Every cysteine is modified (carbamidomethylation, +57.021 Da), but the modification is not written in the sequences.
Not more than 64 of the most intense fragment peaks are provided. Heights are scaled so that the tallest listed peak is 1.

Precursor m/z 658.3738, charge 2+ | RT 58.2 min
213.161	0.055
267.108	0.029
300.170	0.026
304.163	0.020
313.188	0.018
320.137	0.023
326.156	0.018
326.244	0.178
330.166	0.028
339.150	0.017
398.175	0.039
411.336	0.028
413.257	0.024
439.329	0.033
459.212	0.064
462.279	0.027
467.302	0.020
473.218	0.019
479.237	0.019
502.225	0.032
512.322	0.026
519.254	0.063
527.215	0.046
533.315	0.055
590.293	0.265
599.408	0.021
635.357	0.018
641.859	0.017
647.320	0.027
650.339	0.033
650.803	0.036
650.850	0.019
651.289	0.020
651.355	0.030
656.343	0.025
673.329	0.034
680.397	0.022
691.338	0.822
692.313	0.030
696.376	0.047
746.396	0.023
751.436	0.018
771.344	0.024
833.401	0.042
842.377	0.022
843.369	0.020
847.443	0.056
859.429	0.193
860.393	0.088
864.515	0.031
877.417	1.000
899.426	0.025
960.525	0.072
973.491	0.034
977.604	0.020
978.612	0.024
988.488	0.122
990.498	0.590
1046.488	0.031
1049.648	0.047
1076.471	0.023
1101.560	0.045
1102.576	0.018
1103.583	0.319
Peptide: VIILWTANTER
P(correct): 99%
Mods: none
Formula: C60H98N16O17
Matched intensity: 69%
Backbone bonds with an ion: 7 of 10
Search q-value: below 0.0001
Order not fixed by the main ion series: V1-I2, N8-T9, E10-R11
Annotation: 213.16: b2, 300.17: internal LW, 304.16: y2, 326.24: b3, 411.34: a4, 413.26: internal ILW, 439.33: b4, 473.22: internal WTAN, 502.23: y4-NH3, 519.25: y4, 590.29: y5, 673.33: y6-H2O, 691.34: y6, 860.39: y7-NH3, 877.42: y7, 973.49: y8-NH3, 990.50: y8, 1103.58: y9

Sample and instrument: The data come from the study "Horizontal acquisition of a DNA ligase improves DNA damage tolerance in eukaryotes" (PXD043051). Material from Adineta vaga was analysed. The enzyme used for digestion was trypsin. What were the spectra measured on? timsTOF Pro.